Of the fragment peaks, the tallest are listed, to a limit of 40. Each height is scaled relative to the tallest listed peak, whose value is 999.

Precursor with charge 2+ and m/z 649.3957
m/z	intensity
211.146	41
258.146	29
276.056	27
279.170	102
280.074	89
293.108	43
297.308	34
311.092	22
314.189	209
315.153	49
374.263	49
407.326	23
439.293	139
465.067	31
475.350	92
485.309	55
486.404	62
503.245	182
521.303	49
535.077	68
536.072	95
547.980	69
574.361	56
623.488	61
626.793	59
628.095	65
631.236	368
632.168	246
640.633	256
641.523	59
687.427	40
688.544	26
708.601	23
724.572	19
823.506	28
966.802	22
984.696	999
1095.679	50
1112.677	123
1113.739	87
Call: (+57.02)-KQPSILVGGTLK
Confidence: very low, 30%
Alternatives: K(+57.02)QPSILVGGTLK, very low, 10%
Neutral mass: 1296.777 Da
Peak annotations under the best match:
m/z 574.361: y6
m/z 687.427: y7
m/z 1112.677: y11
m/z 314.189: b2
m/z 823.506: b7
m/z 279.170: y6-NH3++
m/z 1095.679: y11-NH3

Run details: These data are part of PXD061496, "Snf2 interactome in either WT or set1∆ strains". This one is from Saccharomyces cerevisiae. Sample details: material: Snf2-GFP affinity purification; extract: GFP nanobody pull-down, in-gel trypsin digest. Enzyme: trypsin. Source instrument: Orbitrap Fusion. Charge deconvolution was applied to those fragments whose charge was readable.